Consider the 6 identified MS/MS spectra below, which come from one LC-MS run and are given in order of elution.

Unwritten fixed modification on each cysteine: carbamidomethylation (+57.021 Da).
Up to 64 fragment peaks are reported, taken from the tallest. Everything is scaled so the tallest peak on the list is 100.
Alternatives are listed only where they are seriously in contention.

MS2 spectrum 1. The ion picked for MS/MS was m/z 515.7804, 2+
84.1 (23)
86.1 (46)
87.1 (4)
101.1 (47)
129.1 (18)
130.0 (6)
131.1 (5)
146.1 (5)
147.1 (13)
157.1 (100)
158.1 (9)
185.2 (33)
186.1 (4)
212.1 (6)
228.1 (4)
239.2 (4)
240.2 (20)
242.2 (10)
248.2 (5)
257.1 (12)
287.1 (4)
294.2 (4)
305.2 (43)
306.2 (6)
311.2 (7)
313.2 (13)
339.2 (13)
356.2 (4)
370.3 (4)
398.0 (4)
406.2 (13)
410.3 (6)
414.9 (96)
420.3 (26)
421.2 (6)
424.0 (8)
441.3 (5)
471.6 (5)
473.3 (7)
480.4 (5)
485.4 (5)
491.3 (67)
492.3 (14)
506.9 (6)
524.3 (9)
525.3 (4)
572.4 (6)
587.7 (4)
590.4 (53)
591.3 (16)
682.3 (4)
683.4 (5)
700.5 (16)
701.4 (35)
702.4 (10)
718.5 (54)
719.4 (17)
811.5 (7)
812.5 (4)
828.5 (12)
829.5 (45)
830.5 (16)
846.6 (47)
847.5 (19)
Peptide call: ALQQVADGTK - confident
Molecular formula: C43H75N13O16
Share of listed intensity explained: 58%
Protein: Uncharacterized protein (TGME49_295420, A0A125YIK6)
Peak annotations:
84.1 (23) <?>
86.1 (46) <immonium L/I>
87.1 (4) <?>
101.1 (47) <?>
129.1 (18) <y1-H2O>
130.0 (6) <?>
131.1 (5) <?>
146.1 (5) <?>
147.1 (13) <y1>
157.1 (100) <a2>
158.1 (9) <?>
185.2 (33) <b2>
186.1 (4) <?>
212.1 (6) <?>
228.1 (4) <?>
239.2 (4) <?>
240.2 (20) <?>
242.2 (10) <?>
248.2 (5) <y2>
257.1 (12) <?>
287.1 (4) <?>
294.2 (4) <?>
305.2 (43) <y3>
306.2 (6) <?>
311.2 (7) <?>
313.2 (13) <b3>
339.2 (13) <?>
356.2 (4) <?>
370.3 (4) <?>
398.0 (4) <?>
406.2 (13) <?>
410.3 (6) <?>
414.9 (96) <?>
420.3 (26) <y4>
421.2 (6) <y4 13C>
424.0 (8) <y8^2>
441.3 (5) <b4>
471.6 (5) <?>
473.3 (7) <y5-H2O>
480.4 (5) <y9^2>
485.4 (5) <?>
491.3 (67) <y5>
492.3 (14) <y5 13C>
506.9 (6) <precursor-H2O^2>
524.3 (9) <?>
525.3 (4) <?>
572.4 (6) <y6-H2O>
587.7 (4) <?>
590.4 (53) <y6>
591.3 (16) <y6 13C>
682.3 (4) <?>
683.4 (5) <?>
700.5 (16) <y7-H2O>
701.4 (35) <?>
702.4 (10) <?>
718.5 (54) <y7>
719.4 (17) <y7 13C>
811.5 (7) <?>
812.5 (4) <?>
828.5 (12) <y8-H2O>
829.5 (45) <?>
830.5 (16) <?>
846.6 (47) <y8>
847.5 (19) <y8 13C>

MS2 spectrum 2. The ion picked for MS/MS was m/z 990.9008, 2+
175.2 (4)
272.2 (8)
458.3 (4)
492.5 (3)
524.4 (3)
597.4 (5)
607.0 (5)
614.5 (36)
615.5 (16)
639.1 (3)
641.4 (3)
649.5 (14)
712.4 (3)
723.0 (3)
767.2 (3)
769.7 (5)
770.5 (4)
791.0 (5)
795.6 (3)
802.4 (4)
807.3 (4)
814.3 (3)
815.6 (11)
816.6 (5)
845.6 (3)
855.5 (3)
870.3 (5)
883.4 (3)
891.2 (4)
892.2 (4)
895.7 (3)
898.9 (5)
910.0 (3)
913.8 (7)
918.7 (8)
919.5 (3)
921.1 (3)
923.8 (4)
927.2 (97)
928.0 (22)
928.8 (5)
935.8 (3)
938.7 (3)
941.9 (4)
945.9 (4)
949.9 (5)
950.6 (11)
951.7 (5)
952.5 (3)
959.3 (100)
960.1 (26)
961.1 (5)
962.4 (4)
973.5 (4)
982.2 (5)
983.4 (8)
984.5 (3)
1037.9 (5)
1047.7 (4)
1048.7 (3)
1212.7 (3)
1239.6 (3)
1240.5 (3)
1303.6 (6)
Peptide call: GAGEGM[Oxidation]GEGGDM[Oxidation]NGDWRPR - fairly confident
Molecular formula: C77H117N27O31S2
Share of listed intensity explained: 31%
Protein: Ribosomal protein RPS10 (RPS10, A0A125YIP8)
Peak annotations:
175.2 (4) <y1>
272.2 (8) <y2>
458.3 (4) <?>
492.5 (3) <?>
524.4 (3) <?>
597.4 (5) <y4-NH3>
607.0 (5) <?>
614.5 (36) <y4>
615.5 (16) <y4 13C>
639.1 (3) <?>
641.4 (3) <?>
649.5 (14) <?>
712.4 (3) <y5-NH3>
723.0 (3) <?>
767.2 (3) <?>
769.7 (5) <?>
770.5 (4) <?>
791.0 (5) <?>
795.6 (3) <?>
802.4 (4) <?>
807.3 (4) <?>
814.3 (3) <?>
815.6 (11) <?>
816.6 (5) <?>
845.6 (3) <?>
855.5 (3) <?>
870.3 (5) <?>
883.4 (3) <y7-NH3>
891.2 (4) <?>
892.2 (4) <?>
895.7 (3) <?>
898.9 (5) <?>
910.0 (3) <?>
913.8 (7) <?>
918.7 (8) <?>
919.5 (3) <?>
921.1 (3) <?>
923.8 (4) <?>
927.2 (97) <y17^2>
928.0 (22) <?>
928.8 (5) <?>
935.8 (3) <?>
938.7 (3) <?>
941.9 (4) <?>
945.9 (4) <?>
949.9 (5) <?>
950.6 (11) <?>
951.7 (5) <?>
952.5 (3) <?>
959.3 (100) <?>
960.1 (26) <?>
961.1 (5) <?>
962.4 (4) <?>
973.5 (4) <?>
982.2 (5) <?>
983.4 (8) <?>
984.5 (3) <?>
1037.9 (5) <?>
1047.7 (4) <?>
1048.7 (3) <?>
1212.7 (3) <?>
1239.6 (3) <?>
1240.5 (3) <?>
1303.6 (6) <?>

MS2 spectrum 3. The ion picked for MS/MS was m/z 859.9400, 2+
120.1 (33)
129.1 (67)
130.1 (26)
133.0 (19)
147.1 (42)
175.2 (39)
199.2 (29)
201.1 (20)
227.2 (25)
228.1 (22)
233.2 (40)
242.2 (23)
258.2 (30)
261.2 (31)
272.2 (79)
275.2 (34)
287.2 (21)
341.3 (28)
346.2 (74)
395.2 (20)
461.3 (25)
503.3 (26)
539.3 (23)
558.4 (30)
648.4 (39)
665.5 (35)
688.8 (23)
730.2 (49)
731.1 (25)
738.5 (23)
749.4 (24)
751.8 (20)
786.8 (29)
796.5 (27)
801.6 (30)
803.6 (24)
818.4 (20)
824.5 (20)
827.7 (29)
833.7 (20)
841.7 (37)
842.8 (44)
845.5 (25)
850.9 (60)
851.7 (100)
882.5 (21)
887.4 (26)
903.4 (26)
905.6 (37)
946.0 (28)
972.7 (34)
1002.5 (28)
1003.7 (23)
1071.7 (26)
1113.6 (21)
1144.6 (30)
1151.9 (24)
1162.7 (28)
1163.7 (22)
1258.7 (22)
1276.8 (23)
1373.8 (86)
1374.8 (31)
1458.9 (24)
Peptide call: FLEEEVNRLQDAGAK - confident
Molecular formula: C74H119N21O26
Share of listed intensity explained: 34%
Protein: V-type proton ATPase subunit a (TGME49_232830, A0A125YQ93)
Peak annotations:
120.1 (33) <?>
129.1 (67) <y1-H2O>
130.1 (26) <?>
133.0 (19) <?>
147.1 (42) <y1>
175.2 (39) <?>
199.2 (29) <?>
201.1 (20) <y2-NH3>
227.2 (25) <?>
228.1 (22) <?>
233.2 (40) <a2>
242.2 (23) <?>
258.2 (30) <y3-NH3>
261.2 (31) <b2>
272.2 (79) <?>
275.2 (34) <y3>
287.2 (21) <?>
341.3 (28) <?>
346.2 (74) <y4>
395.2 (20) <?>
461.3 (25) <y5>
503.3 (26) <?>
539.3 (23) <?>
558.4 (30) <?>
648.4 (39) <b5>
665.5 (35) <y12^2>
688.8 (23) <?>
730.2 (49) <y13^2>
731.1 (25) <?>
738.5 (23) <?>
749.4 (24) <?>
751.8 (20) <?>
786.8 (29) <b14^2 or y14^2>
796.5 (27) <?>
801.6 (30) <?>
803.6 (24) <?>
818.4 (20) <?>
824.5 (20) <?>
827.7 (29) <?>
833.7 (20) <?>
841.7 (37) <?>
842.8 (44) <?>
845.5 (25) <?>
850.9 (60) <precursor-H2O^2>
851.7 (100) <?>
882.5 (21) <?>
887.4 (26) <?>
903.4 (26) <?>
905.6 (37) <?>
946.0 (28) <?>
972.7 (34) <y9>
1002.5 (28) <?>
1003.7 (23) <?>
1071.7 (26) <y10>
1113.6 (21) <b9-NH3>
1144.6 (30) <?>
1151.9 (24) <?>
1162.7 (28) <?>
1163.7 (22) <?>
1258.7 (22) <b10>
1276.8 (23) <?>
1373.8 (86) <?>
1374.8 (31) <?>
1458.9 (24) <y13>

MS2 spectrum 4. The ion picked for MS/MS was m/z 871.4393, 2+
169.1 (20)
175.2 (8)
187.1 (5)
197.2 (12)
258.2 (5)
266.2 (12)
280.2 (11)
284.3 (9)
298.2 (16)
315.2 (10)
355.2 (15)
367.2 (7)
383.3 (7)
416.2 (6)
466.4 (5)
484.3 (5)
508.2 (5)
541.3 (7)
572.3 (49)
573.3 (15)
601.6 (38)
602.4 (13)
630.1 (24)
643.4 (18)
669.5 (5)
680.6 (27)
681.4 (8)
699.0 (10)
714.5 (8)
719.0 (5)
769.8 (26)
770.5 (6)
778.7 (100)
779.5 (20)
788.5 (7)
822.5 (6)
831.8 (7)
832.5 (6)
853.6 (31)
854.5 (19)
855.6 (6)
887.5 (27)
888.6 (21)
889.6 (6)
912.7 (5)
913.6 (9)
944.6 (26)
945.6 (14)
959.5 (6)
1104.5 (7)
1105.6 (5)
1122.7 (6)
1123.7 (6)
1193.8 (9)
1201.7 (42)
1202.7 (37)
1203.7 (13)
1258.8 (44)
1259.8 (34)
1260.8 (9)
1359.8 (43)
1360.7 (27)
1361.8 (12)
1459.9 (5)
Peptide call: VSPVTGPCGPFAPSNVR - confident
Molecular formula: C76H120N22O23S
Share of listed intensity explained: 64%
Protein: DnaJ domain-containing protein (TGME49_244350, S8F426)
Peak annotations:
169.1 (20) <b2-H2O>
175.2 (8) <y1>
187.1 (5) <b2>
197.2 (12) <?>
258.2 (5) <?>
266.2 (12) <b3-H2O>
280.2 (11) <?>
284.3 (9) <b3>
298.2 (16) <?>
315.2 (10) <?>
355.2 (15) <?>
367.2 (7) <?>
383.3 (7) <b4>
416.2 (6) <?>
466.4 (5) <b5-H2O>
484.3 (5) <b5>
508.2 (5) <?>
541.3 (7) <b6>
572.3 (49) <y5>
573.3 (15) <y5 13C>
601.6 (38) <y11^2>
602.4 (13) <?>
630.1 (24) <y12^2>
643.4 (18) <y6>
669.5 (5) <?>
680.6 (27) <y13^2>
681.4 (8) <?>
699.0 (10) <?>
714.5 (8) <?>
719.0 (5) <?>
769.8 (26) <?>
770.5 (6) <a8>
778.7 (100) <y15^2>
779.5 (20) <?>
788.5 (7) <?>
822.5 (6) <?>
831.8 (7) <?>
832.5 (6) <?>
853.6 (31) <?>
854.5 (19) <?>
855.6 (6) <?>
887.5 (27) <y8>
888.6 (21) <?>
889.6 (6) <?>
912.7 (5) <?>
913.6 (9) <?>
944.6 (26) <y9>
945.6 (14) <y9 13C>
959.5 (6) <?>
1104.5 (7) <y10>
1105.6 (5) <y10 13C>
1122.7 (6) <?>
1123.7 (6) <?>
1193.8 (9) <?>
1201.7 (42) <y11>
1202.7 (37) <y11 13C>
1203.7 (13) <?>
1258.8 (44) <y12>
1259.8 (34) <y12 13C>
1260.8 (9) <?>
1359.8 (43) <y13>
1360.7 (27) <y13 13C>
1361.8 (12) <?>
1459.9 (5) <?>

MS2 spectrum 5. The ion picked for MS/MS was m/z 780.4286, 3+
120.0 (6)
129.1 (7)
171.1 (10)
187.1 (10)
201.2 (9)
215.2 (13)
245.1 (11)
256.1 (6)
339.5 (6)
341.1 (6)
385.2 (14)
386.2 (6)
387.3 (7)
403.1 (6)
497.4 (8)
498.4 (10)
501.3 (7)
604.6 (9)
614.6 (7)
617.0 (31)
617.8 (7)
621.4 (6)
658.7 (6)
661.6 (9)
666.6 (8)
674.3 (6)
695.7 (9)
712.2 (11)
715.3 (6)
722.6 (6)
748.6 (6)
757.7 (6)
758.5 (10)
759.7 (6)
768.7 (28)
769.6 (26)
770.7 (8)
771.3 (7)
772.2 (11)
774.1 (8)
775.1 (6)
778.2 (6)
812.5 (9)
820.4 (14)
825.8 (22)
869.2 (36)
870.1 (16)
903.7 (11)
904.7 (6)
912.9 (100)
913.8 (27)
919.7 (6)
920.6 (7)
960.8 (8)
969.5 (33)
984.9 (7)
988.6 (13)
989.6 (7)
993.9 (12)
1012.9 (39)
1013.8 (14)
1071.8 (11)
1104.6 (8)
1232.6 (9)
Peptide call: SDLSLSSLNTLSGAPQRPAVVAR - fairly confident
Molecular formula: C99H171N31O34
Share of listed intensity explained: 41%
Protein: Uncharacterized protein (TGME49_208400, S8GUV7)
Peak annotations:
120.0 (6) <?>
129.1 (7) <?>
171.1 (10) <?>
187.1 (10) <?>
201.2 (9) <?>
215.2 (13) <?>
245.1 (11) <?>
256.1 (6) <?>
339.5 (6) <?>
341.1 (6) <?>
385.2 (14) <b4-H2O or y7^2>
386.2 (6) <?>
387.3 (7) <?>
403.1 (6) <b4>
497.4 (8) <?>
498.4 (10) <b5-H2O or y5-NH3>
501.3 (7) <?>
604.6 (9) <y12^2>
614.6 (7) <?>
617.0 (31) <?>
617.8 (7) <?>
621.4 (6) <?>
658.7 (6) <?>
661.6 (9) <y13^2>
666.6 (8) <?>
674.3 (6) <?>
695.7 (9) <?>
712.2 (11) <y14^2>
715.3 (6) <?>
722.6 (6) <b15^2>
748.6 (6) <?>
757.7 (6) <?>
758.5 (10) <?>
759.7 (6) <?>
768.7 (28) <y15^2 or y7>
769.6 (26) <?>
770.7 (8) <?>
771.3 (7) <?>
772.2 (11) <?>
774.1 (8) <?>
775.1 (6) <?>
778.2 (6) <?>
812.5 (9) <?>
820.4 (14) <?>
825.8 (22) <y16^2>
869.2 (36) <y17^2>
870.1 (16) <?>
903.7 (11) <?>
904.7 (6) <?>
912.9 (100) <y18^2 or b18^2>
913.8 (27) <?>
919.7 (6) <?>
920.6 (7) <?>
960.8 (8) <?>
969.5 (33) <y19^2>
984.9 (7) <?>
988.6 (13) <?>
989.6 (7) <?>
993.9 (12) <?>
1012.9 (39) <y20^2>
1013.8 (14) <?>
1071.8 (11) <?>
1104.6 (8) <y11-NH3>
1232.6 (9) <?>

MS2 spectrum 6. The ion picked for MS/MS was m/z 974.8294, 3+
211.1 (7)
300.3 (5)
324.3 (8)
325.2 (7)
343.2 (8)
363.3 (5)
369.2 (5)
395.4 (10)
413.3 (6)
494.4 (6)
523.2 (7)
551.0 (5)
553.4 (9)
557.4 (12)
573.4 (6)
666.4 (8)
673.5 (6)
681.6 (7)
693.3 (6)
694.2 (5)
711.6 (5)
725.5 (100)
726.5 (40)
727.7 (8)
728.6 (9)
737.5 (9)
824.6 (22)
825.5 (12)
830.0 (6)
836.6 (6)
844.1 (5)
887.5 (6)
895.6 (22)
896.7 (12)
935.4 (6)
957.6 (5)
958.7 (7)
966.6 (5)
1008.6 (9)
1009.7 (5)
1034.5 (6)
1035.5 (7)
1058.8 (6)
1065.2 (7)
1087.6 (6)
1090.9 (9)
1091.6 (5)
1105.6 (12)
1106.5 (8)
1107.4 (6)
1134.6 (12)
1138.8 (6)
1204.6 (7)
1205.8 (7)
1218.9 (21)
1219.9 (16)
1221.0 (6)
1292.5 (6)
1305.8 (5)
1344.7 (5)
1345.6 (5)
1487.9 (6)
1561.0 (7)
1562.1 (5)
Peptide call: EGIICCSDVAVSAPSASPLLAVPAPSTPR - confident
Molecular formula: C125H208N34O42S2
Share of listed intensity explained: 63%
Protein: Myosin J (TGME49_257470, A0A125YHI7)
Peak annotations:
211.1 (7) <?>
300.3 (5) <b3>
324.3 (8) <?>
325.2 (7) <?>
343.2 (8) <?>
363.3 (5) <y7^2>
369.2 (5) <?>
395.4 (10) <b4-H2O>
413.3 (6) <b4>
494.4 (6) <?>
523.2 (7) <?>
551.0 (5) <?>
553.4 (9) <b10^2>
557.4 (12) <y5>
573.4 (6) <b5>
666.4 (8) <?>
673.5 (6) <?>
681.6 (7) <?>
693.3 (6) <?>
694.2 (5) <?>
711.6 (5) <?>
725.5 (100) <y7>
726.5 (40) <y7 13C>
727.7 (8) <?>
728.6 (9) <?>
737.5 (9) <?>
824.6 (22) <y8>
825.5 (12) <y8 13C>
830.0 (6) <?>
836.6 (6) <?>
844.1 (5) <b17-H2O^2>
887.5 (6) <?>
895.6 (22) <y9>
896.7 (12) <y9 13C>
935.4 (6) <b8>
957.6 (5) <?>
958.7 (7) <?>
966.6 (5) <?>
1008.6 (9) <y10>
1009.7 (5) <y10 13C>
1034.5 (6) <b9>
1035.5 (7) <?>
1058.8 (6) <?>
1065.2 (7) <?>
1087.6 (6) <b10-H2O>
1090.9 (9) <b22-H2O^2>
1091.6 (5) <?>
1105.6 (12) <b10>
1106.5 (8) <b10 13C>
1107.4 (6) <?>
1134.6 (12) <?>
1138.8 (6) <?>
1204.6 (7) <b11>
1205.8 (7) <?>
1218.9 (21) <y12>
1219.9 (16) <y12 13C>
1221.0 (6) <?>
1292.5 (6) <?>
1305.8 (5) <y13>
1344.7 (5) <b13-H2O>
1345.6 (5) <?>
1487.9 (6) <?>
1561.0 (7) <y16>
1562.1 (5) <y16 13C>

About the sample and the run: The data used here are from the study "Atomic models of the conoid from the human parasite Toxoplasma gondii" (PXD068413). Sample: Toxoplasma gondii. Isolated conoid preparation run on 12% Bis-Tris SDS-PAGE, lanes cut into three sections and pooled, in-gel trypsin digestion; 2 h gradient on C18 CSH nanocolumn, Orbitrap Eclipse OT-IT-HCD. Proteins were digested with trypsin. Mass spectrometer used: Orbitrap Eclipse. MS2 resolution: low (0.5 m/z tolerance).